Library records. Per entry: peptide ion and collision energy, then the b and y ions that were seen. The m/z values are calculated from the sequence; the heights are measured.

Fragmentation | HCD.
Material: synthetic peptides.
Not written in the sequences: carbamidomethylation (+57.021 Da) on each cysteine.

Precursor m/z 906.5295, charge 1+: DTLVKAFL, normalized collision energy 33
217.082	229	b2+
279.170	82	y2+
330.166	999	b3+
429.234	491	b4+
478.302	524	y4+
557.329	49	b5+
577.371	82	y5+
628.366	672	b6+
775.435	147	b7+

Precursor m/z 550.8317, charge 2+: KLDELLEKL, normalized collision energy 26
132.102	112	y1+
242.186	87	b2+
260.197	362	y2+
357.213	125	b3+
389.239	125	y3+
485.284	62	b8++
486.256	50	b4+
502.324	75	y4+
599.340	137	b5+
615.408	87	y5+
712.424	362	b6+
744.450	112	y6+
841.467	999	b7+
859.477	474	y7+
969.562	162	b8+
972.561	474	y8+

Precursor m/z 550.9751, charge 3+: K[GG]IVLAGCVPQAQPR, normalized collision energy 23
272.172	40	y2+
348.693	839	y6++
356.229	10	b2+
398.227	40	y7++
400.230	20	y3+
428.739	100	b7++
455.298	20	b3+
471.267	60	y4+
478.273	50	b8++
568.382	30	b4+
599.326	50	y5+
639.419	50	b5+
696.379	999	y6+
795.447	20	y7+
856.471	250	b7+
955.539	190	b8+

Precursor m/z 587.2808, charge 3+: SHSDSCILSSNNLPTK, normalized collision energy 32
147.113	150	y1+
225.098	190	b2+
248.160	70	y2+
312.130	50	b3+
337.614	50	b6++
345.213	779	y3+
394.156	20	b7++
427.157	90	b4+
430.727	10	y8++
458.297	110	y4+
487.269	30	y9++
494.214	20	b9++
514.189	110	b5+
572.340	60	y5+
651.773	20	b12++
674.220	799	b6+
686.383	130	y6+
708.315	10	b13++
773.415	300	y7+
787.304	649	b7+
860.447	999	y8+
900.388	90	b8+
973.531	340	y9+
987.420	10	b9+
1086.615	20	y10+

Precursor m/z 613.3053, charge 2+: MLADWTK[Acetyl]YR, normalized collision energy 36
175.119	160	y1+
245.132	380	b2+
316.169	90	b3+
338.182	100	y2+
398.211	10	y5++
431.196	40	b4+
508.288	180	y3+
609.336	410	y4+
795.415	729	y5+
910.442	470	y6+
981.479	999	y7+
1094.563	150	y8+

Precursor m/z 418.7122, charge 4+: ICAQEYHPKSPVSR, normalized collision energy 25
175.119	40	y1+
229.640	250	y4++
262.151	210	y2+
273.156	50	y5++
274.122	200	b2+
303.175	40	y8+++
345.159	30	b3+
357.530	50	y9+++
361.219	140	y3+
385.730	410	y7++
405.526	10	b10+++
443.230	60	y11+++
451.695	20	b7++
454.259	160	y8++
458.272	250	y4+
466.909	240	y12+++
470.899	10	b12+++
473.218	20	b4+
520.253	999	y13+++
535.791	240	y9++
545.304	210	y5+
564.269	40	b9++
600.312	669	y10++
602.260	30	b5+
607.785	20	b10++
664.341	619	y11++
673.399	50	y6+
699.860	210	y12++
770.452	300	y7+

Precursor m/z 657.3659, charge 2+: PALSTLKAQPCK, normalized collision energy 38
147.113	70	y1+
169.097	999	b2+
282.181	220	b3+
307.143	210	y2+
369.213	50	b4+
404.196	629	y3+
470.261	40	b5+
473.263	20	y8++
516.779	40	y9++
532.255	40	y4+
573.321	30	y10++
583.345	20	b6+
603.292	160	y5+
608.840	20	y11++
711.440	30	b7+
731.387	150	y6+
782.477	40	b8+
844.471	80	y7+
910.536	50	b9+
945.519	90	y8+
1032.551	160	y9+
1145.635	70	y10+
1216.672	50	y11+

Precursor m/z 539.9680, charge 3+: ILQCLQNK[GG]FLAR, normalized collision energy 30
175.119	290	y1+
227.175	559	b2+
246.156	460	y2+
355.234	90	b3+
359.240	490	y3+
374.727	90	y5++
431.748	70	y6++
506.309	999	y4+
515.265	100	b4+
552.320	170	y8++
630.332	140	b9++
632.335	470	y9++
696.364	400	y10++
748.446	290	y5+
752.906	559	y11++
862.489	460	y6+
990.548	470	y7+
1103.632	230	y8+
1263.663	210	y9+